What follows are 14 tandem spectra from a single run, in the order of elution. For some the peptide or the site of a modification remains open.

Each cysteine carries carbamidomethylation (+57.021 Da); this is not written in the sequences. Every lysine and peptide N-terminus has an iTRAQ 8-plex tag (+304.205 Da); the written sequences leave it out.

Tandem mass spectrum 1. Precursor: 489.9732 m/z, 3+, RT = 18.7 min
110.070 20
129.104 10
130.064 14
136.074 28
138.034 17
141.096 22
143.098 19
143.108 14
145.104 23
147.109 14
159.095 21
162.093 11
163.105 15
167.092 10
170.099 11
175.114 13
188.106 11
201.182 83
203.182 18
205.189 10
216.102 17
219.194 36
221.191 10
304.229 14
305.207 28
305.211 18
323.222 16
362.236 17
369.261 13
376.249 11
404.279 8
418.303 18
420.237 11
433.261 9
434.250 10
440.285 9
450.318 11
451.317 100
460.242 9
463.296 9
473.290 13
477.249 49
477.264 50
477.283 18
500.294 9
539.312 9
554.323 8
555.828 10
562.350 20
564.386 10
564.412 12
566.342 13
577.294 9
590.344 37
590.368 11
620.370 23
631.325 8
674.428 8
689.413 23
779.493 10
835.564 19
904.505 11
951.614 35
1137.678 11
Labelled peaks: 451.317 y1 +K | 564.412 y2 +L | 779.493 y4 +SQ | 362.236 b1 +G | 477.264 b2 +D | 590.344 b3 +I | 689.413 b4 +V | 904.505 b6 +SQ | 562.350 a3 | 305.211 intact tag
Sequences that fit: {"GDIVSQLK": "likely"}

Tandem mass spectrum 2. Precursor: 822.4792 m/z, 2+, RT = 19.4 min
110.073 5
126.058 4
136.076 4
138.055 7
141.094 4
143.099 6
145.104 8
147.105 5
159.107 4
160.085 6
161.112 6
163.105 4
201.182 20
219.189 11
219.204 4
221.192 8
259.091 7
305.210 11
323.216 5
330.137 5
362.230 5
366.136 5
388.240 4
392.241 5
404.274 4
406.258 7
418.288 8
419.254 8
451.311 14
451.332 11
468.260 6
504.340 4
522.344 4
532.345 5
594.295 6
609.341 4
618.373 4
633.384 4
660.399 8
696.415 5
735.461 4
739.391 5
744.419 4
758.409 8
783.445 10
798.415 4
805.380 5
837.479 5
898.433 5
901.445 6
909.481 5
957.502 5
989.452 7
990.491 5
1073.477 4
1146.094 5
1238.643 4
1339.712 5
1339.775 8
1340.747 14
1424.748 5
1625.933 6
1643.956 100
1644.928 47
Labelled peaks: none made
Sequences that fit: no confident match

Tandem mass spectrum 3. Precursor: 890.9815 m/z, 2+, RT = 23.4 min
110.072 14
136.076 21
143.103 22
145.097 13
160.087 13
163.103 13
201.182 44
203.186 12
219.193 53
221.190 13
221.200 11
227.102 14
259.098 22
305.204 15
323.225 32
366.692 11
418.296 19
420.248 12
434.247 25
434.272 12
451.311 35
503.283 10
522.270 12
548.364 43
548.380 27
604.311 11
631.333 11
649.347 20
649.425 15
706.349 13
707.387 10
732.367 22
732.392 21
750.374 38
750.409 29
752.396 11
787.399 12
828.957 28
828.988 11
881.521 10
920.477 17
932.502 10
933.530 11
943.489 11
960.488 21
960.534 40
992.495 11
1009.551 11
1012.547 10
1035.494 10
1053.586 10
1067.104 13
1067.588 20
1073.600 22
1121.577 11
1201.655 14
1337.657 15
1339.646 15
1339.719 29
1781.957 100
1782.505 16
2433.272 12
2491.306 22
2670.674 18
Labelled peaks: none made
Sequences that fit: no confident match

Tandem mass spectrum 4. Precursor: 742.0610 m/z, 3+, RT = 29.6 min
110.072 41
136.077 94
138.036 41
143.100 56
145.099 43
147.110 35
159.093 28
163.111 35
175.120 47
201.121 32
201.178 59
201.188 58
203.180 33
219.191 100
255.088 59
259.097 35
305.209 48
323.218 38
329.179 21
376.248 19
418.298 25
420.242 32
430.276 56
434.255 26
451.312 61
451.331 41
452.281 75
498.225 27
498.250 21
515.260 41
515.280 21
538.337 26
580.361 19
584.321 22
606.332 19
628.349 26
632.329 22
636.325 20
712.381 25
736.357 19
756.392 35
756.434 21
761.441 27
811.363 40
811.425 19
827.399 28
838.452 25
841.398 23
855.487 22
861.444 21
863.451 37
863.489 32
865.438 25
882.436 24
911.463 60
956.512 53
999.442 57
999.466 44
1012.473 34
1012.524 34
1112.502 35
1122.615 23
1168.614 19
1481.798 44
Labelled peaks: 451.312 y1 +K | 911.463 y5 | 1168.614 y7 +RT | 756.392 y10++ +LET | 420.242 b1 +D | 498.250 y6-NH3++ | 110.072 imm H
Sequences that fit: {"DHRLETRTNCDAK": "unlikely", "DESTWVRFRYEK": "unlikely"}

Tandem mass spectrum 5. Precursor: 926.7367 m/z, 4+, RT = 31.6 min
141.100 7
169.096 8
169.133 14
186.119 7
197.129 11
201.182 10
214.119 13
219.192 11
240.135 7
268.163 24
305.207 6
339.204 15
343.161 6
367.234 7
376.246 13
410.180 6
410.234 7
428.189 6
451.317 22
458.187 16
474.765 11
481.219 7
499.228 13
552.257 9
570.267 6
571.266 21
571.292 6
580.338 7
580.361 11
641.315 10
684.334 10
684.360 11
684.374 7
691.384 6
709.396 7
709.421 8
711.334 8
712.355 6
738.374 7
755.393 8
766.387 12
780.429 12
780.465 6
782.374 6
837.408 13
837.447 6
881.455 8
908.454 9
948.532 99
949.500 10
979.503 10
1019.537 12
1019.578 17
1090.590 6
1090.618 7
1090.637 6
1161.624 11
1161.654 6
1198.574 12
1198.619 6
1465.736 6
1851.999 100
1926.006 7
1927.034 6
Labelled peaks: none made
Sequences that fit: none found

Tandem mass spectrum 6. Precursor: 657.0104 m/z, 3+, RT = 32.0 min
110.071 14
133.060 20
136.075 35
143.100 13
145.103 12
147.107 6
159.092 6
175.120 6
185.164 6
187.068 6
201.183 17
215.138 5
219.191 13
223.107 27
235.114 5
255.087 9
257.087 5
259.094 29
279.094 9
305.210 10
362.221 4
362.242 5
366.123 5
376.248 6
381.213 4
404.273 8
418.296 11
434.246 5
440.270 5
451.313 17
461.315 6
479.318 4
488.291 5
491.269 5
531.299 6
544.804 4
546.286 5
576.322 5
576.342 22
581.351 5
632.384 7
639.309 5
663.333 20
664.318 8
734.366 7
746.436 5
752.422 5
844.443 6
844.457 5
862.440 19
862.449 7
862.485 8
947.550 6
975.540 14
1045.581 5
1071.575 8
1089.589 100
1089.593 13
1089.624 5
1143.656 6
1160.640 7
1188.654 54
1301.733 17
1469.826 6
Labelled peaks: none made
Sequences that fit: unidentified

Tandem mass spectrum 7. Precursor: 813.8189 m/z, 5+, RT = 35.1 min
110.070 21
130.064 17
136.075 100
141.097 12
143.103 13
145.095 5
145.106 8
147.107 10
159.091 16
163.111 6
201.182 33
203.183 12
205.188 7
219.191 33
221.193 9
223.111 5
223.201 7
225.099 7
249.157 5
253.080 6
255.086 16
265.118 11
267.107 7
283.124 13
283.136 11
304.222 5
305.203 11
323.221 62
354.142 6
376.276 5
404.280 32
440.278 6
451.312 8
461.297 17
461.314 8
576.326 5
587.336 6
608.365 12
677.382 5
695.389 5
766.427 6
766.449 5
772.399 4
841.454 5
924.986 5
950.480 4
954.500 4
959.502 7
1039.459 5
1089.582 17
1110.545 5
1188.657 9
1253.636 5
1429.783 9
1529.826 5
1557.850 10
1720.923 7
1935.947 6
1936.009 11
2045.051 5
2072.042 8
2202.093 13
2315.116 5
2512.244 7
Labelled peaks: 451.312 y1 +K | 404.280 b1 +V | 461.297 b2 +G | 608.365 b3 +F | 695.389 b4 +S | 766.449 b5 +A | 1720.923 y12-H2O | 954.500 y13-NH3++ | 677.382 b4-H2O | 376.276 a1 | 110.070 imm H | 136.075 imm Y | 159.091 imm W
Sequences that fit: {"VGFSASSGNQYQSHSVLSWSFYSGLYYIGHK": "possible"}

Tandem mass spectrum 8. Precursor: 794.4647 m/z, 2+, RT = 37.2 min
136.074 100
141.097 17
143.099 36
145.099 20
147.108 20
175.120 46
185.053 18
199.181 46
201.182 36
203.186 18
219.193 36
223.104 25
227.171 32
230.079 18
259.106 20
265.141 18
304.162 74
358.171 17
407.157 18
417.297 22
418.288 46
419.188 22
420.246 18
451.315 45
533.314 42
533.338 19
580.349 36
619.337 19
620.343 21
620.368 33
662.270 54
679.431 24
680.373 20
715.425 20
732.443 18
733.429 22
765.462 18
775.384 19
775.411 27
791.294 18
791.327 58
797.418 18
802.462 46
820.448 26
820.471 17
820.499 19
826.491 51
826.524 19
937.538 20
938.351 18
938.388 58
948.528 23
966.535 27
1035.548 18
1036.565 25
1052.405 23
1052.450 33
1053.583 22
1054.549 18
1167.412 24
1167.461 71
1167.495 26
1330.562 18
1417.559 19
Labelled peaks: none made
Sequences that fit: no confident match

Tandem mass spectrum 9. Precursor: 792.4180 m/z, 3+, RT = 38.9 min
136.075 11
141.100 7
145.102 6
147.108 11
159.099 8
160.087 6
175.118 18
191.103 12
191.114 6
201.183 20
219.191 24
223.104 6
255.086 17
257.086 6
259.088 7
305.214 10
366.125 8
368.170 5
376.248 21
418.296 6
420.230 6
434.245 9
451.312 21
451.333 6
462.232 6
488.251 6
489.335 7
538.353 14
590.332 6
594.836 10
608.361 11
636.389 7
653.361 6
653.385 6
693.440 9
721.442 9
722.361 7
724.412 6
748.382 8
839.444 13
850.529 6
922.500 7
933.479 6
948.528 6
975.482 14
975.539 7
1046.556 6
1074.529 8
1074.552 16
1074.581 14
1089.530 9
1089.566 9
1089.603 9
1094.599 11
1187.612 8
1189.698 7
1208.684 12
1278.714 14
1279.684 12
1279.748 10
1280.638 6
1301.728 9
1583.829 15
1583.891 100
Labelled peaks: 175.118 y1 +R | 488.251 y8++ | 1089.530 y9 +N | 975.482 b6 | 1074.552 b7 +V | 1046.556 a7
Sequences that fit: {"SEEVPEVLVNDPNFLVDR": "possible"}

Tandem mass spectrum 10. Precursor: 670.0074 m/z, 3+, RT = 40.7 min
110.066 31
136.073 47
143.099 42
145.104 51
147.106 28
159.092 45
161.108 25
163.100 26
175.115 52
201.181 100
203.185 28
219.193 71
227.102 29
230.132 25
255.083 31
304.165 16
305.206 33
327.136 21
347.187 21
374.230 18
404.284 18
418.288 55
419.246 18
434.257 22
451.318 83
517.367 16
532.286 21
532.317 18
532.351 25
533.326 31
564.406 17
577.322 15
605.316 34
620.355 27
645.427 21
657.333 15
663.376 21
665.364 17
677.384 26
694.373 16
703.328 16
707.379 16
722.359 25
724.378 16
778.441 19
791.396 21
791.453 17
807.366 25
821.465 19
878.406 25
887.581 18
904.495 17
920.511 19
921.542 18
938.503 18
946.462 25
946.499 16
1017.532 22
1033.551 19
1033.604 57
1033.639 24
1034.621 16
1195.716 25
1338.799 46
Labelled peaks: 175.115 y1 +R | 605.316 y4 +LMW | 807.366 y6 +SD | 878.406 y7 +A | 418.288 b1 +I | 533.326 b2 +D | 620.355 b3 +S | 946.462 b7 | 1017.532 b8 +A | 703.328 y5-NH3 | 159.092 imm W
Sequences that fit: {"IDSPGGDALASDLMWR": "likely"}

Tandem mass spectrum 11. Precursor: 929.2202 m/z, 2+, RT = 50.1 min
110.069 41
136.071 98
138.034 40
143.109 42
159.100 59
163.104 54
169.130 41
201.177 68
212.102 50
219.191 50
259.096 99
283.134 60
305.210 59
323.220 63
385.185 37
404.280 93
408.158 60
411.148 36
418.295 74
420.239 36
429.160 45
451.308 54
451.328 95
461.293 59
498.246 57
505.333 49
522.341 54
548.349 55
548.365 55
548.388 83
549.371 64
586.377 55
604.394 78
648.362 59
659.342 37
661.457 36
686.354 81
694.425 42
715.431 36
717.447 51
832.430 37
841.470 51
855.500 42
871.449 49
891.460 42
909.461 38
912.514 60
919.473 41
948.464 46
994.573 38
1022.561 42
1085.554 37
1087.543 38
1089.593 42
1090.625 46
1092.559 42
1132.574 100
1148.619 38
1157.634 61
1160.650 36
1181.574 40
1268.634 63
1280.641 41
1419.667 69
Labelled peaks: none made
Sequences that fit: no reliable match

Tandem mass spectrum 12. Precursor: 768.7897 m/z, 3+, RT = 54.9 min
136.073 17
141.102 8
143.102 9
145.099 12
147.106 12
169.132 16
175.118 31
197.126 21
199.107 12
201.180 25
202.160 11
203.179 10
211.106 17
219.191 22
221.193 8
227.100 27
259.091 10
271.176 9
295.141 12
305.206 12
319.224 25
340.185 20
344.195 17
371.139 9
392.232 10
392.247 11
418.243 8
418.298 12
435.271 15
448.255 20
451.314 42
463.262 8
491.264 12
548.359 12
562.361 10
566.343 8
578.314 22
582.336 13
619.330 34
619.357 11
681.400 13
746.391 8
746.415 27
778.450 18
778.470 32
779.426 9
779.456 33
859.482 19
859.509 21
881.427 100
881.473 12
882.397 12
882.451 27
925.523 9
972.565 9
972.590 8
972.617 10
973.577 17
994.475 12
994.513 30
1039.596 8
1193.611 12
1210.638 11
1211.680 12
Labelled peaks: none made
Sequences that fit: not identified

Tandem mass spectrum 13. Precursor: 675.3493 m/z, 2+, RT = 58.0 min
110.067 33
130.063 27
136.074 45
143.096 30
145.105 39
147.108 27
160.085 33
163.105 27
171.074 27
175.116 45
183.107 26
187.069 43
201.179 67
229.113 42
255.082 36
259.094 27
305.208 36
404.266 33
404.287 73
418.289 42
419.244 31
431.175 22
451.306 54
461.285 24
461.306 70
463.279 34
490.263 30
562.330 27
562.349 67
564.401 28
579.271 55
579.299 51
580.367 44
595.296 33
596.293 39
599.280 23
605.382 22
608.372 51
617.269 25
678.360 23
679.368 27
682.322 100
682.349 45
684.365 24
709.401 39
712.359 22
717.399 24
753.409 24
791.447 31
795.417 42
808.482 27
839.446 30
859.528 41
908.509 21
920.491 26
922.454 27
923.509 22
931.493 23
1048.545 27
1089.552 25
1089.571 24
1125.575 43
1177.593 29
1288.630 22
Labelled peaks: none made
Sequences that fit: no confident match

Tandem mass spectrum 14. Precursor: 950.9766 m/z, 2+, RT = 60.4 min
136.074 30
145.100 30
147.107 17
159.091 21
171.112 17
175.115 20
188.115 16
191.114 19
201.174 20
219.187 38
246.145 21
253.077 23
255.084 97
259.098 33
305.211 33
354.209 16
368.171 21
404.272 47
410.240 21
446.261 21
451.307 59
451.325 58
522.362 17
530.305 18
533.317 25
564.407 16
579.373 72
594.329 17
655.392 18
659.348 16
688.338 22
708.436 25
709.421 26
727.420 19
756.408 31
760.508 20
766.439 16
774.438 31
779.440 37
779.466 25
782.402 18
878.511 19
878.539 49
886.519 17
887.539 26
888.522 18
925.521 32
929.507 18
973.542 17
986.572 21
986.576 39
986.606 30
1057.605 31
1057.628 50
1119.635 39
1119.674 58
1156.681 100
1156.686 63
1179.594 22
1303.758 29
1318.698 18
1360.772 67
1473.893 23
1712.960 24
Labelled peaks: none made
Sequences that fit: unidentified
A peptide near this m/z would explain some peaks: VEPGSIVAVFGLGTVGLAVAEGAK [z=3] - 579.373 y3 | 986.576 b7 | 1119.674 y9 | 1156.686 b9 | 1303.758 b10 | 1360.772 b11

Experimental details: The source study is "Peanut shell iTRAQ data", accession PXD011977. Origin (species): Arachis hypogaea. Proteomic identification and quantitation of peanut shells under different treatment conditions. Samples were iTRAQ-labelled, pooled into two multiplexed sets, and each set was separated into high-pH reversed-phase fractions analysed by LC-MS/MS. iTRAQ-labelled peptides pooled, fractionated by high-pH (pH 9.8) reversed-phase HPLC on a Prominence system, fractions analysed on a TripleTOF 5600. Sample conditions: run type: fraction series; material: shell; extract: high-pH reversed-phase peptide fraction; itraq channels: mixed treatment conditions. Protein cleavage by trypsin. These spectra were measured on TripleTOF 5600.